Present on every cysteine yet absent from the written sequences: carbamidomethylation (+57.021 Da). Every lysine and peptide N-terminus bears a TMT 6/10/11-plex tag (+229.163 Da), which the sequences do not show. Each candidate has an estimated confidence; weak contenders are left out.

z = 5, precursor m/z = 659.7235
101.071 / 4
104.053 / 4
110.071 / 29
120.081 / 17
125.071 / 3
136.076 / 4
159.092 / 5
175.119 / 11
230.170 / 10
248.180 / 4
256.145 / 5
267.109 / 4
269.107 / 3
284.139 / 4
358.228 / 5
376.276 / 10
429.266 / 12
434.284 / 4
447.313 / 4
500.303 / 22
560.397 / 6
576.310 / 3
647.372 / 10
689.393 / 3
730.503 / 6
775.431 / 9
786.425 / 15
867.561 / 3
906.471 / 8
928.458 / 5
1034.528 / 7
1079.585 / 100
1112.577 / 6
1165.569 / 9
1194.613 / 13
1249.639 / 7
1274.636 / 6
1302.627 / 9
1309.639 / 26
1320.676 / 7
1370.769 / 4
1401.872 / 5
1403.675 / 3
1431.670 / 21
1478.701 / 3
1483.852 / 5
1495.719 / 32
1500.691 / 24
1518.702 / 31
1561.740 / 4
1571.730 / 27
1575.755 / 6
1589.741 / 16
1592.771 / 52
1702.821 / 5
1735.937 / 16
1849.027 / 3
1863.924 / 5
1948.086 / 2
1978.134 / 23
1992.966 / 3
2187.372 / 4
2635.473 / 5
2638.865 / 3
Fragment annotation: imm. Q 101.071, imm. M 104.053, imm. H 110.071, imm. F 120.081, imm. W 159.092, y1 175.119, whole tag 230.170, int PW-CO 256.145, int HE 267.109, int MH 269.107, int PW 284.139, b1 358.228, b2 429.266, b3 500.303, b4 647.372, b5 775.431, y6 786.425, b6 906.471, b7 1034.528, y8 1079.585, b8 1165.569, y9 1194.613, a9 1274.636, b9 1302.627, y10 1309.639, a10 1403.675, b10 1431.670, y11-NH3 1478.701, y11 1495.719, b11-H2O 1500.691, b11 1518.702, a12 1561.740, b12-H2O 1571.730, y12-NH3 1575.755, b12 1589.741, y12 1592.771, b13 1702.821, y15 1863.924, y16 1992.966
Suggested sequence: QAAFQMQMHESALPWDDHRPQVTWR, confident
PTMs: only the fixed ones; Elemental formula: C143[13C]4H217N42[15N]O40S2; Intensity explained: 80%; Cleavages seen: 19 of 24; Species: Homo sapiens; Residues whose order the peaks leave open: H18-R19, P20-W24

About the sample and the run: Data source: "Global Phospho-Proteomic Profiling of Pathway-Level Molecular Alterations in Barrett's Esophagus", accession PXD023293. The sample under study is from Homo sapiens. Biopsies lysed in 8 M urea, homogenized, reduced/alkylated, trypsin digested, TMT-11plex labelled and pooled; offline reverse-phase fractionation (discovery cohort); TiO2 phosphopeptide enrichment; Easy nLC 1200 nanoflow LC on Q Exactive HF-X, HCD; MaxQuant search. Sample conditions: material: esophageal biopsy; multiplexed: Barrett's esophagus, paired adjacent normal and non-Barrett's control biopsies. Protease: trypsin. Run on Q Exactive HF-X. Fragments with a clear isotope pattern were recalculated as singly charged ions.